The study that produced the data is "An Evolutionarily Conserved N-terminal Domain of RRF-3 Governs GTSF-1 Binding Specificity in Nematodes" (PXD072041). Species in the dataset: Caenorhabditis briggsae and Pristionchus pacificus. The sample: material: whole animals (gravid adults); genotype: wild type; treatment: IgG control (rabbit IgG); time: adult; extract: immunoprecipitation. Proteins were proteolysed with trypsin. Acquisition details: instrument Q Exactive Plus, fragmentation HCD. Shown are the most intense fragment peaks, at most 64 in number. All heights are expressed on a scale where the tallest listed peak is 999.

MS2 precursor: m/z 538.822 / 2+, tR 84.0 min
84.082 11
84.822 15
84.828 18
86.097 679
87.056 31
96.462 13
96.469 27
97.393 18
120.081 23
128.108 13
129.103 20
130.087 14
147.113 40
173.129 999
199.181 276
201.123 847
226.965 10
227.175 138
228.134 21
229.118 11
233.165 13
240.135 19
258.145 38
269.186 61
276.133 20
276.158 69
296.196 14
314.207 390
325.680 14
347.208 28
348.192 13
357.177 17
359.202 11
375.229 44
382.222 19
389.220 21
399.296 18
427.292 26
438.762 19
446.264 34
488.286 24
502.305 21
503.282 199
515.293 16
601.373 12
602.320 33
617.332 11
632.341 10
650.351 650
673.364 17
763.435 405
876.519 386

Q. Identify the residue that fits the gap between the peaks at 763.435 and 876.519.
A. The spacing of 113.084 matches leucine or isoleucine (L/I), whose residue mass is 113.084.

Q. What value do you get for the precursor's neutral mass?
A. Computed: 1075.629 Da. Method: (m/z − 1.00728) × 2.

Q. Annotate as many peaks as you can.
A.
m/z 84.082: immonium K-NH3
m/z 86.097: immonium L/I
m/z 120.081: immonium F
m/z 129.103: y1-H2O+
m/z 130.087: y1-NH3+
m/z 147.113: y1+
m/z 173.129: a2+
m/z 199.181: internal LL-CO
m/z 201.123: b2+
m/z 227.175: internal LL
m/z 228.134: internal GAV
m/z 229.118: internal VE
m/z 258.145: y2-H2O+
m/z 276.133: internal FGA
m/z 276.158: y2+
m/z 296.196: b3-H2O+
m/z 314.207: b3+
m/z 325.680: y6++
m/z 357.177: internal GAVE
m/z 382.222: y7++
m/z 389.220: internal IFGA
m/z 399.296: a4+
m/z 427.292: b4+
m/z 438.762: y8++
m/z 446.264: y4+
m/z 503.282: y5+
m/z 632.341: y6-H2O+
m/z 650.351: y6+
m/z 763.435: y7+
m/z 876.519: y8+

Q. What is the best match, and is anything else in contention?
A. SLLIFGAVEK
Confidence in the match: 99%

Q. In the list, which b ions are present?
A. b2, b3 and b4.